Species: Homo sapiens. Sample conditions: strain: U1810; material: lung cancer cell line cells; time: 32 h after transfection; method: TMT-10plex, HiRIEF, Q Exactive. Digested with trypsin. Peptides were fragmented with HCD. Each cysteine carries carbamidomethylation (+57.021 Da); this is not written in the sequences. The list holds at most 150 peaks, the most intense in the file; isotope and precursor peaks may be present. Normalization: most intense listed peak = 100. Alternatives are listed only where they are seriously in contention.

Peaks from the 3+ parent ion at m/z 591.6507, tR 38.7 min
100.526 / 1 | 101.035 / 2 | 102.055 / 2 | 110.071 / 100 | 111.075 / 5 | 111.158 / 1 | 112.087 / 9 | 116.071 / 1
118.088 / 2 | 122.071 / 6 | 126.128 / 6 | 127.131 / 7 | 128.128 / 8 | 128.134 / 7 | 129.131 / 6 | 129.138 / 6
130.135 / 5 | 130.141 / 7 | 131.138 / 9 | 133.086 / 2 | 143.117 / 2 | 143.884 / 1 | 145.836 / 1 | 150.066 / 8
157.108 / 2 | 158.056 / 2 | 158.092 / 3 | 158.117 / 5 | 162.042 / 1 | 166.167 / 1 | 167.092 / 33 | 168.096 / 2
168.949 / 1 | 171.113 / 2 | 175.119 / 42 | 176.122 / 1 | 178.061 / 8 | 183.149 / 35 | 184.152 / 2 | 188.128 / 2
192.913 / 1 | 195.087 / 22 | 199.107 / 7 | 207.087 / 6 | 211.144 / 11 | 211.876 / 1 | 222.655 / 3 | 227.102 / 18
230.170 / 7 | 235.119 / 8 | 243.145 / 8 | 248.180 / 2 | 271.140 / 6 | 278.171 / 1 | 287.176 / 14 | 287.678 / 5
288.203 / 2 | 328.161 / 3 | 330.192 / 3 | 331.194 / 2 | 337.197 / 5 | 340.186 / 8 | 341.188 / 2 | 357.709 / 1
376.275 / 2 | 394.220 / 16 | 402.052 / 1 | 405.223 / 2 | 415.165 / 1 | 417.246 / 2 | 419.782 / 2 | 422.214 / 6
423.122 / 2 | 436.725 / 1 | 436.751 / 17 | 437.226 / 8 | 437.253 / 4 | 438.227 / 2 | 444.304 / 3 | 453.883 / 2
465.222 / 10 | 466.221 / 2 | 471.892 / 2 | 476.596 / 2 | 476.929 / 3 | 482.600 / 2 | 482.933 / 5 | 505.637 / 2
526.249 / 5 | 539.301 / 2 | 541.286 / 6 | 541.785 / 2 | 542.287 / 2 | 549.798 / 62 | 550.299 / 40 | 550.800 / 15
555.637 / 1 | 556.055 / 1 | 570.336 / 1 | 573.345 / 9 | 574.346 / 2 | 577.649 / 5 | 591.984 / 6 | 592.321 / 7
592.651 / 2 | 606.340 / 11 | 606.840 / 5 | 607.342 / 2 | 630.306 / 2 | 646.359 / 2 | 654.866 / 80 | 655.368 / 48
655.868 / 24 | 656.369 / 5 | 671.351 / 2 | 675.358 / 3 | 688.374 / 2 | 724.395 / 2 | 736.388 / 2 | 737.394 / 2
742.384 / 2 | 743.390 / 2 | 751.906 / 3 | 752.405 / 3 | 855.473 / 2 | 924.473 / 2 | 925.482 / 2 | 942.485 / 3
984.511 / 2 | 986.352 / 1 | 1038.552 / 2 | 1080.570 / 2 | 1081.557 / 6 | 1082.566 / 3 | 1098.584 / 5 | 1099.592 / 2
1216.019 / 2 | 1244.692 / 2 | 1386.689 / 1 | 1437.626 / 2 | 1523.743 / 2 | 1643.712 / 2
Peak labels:
y1 +R: 175.119
y3 +LR: 444.304
y3^2: 222.655
y4 +E: 573.345
y4^2: 287.176
y5 +D: 688.374
y7^2 +LA: 436.751
y9 +PE: 1098.584
y9^2: 549.798
y10^2 +L: 606.340
y11^2 +P: 654.866
y13^2 +GH: 751.906
y14^3 +L: 539.301
b1 +(carb)-G: 101.035
b2 +G: 158.056
b3 +L: 271.140
b4 +G: 328.161
b5 +H: 465.222
b7 +PL: 675.358
y1-H2O: 157.108
y1-NH3: 158.092
y4-H2O^2: 278.171
y5-NH3: 671.351
y6-NH3: 742.384
y7-NH3: 855.473
y8-NH3: 984.511
y9-H2O: 1080.570
y9-NH3: 1081.557
y9-NH3^2: 541.286
y11-NH3^2: 646.359
a3: 243.145
a5: 437.226
int. GL-CO: 143.117
int. GH-CO: 167.092
int. GL: 171.113
int. PL-CO: 183.149
int. GH: 195.087
int. PE-CO: 199.107
int. PL: 211.144
int. PE: 227.102
int. HP: 235.119
int. LPE: 340.186
int. LGHP: 405.223
int. PELAD: 526.249
Imm-E: 102.055
Imm-H: 110.071
Imm-R-NH3: 112.087
Imm-H M+1: 111.075
int. GH-CO M+1: 168.096
y1 M+1: 176.122
int. PL-CO M+1: 184.152
y4^2 M+1: 287.678
int. LPE M+1: 341.188
y7^2 M+1: 437.253
a5 M+1: 438.227
b5 M+1: 466.221
y9-NH3^2 M+1: 541.785
y9-NH3^2 M+2: 542.287
y9^2 M+1: 550.299
y9^2 M+2: 550.800
y4 M+1: 574.346
y10^2 M+1: 606.840
y10^2 M+2: 607.342
y11^2 M+1: 655.368
y11^2 M+2: 655.868
y11^2 M+3: 656.369
y6-NH3 M+1: 743.390
y13^2 M+1: 752.405
y9-NH3 M+1: 1082.566
y9 M+1: 1099.592
Ranked matches:
1. (carb)-GGLGHPLPELADELRR	99%
Modifications: carbamylation on the N-terminus; Mass error: -1.5 ppm; Intensity explained: 77%; Bonds covered: 12 of 15; Protein: Semaphorin-4C (SEMA4C, Q9C0C4); Location: 800-815; Neutral mass: 1771.930 Da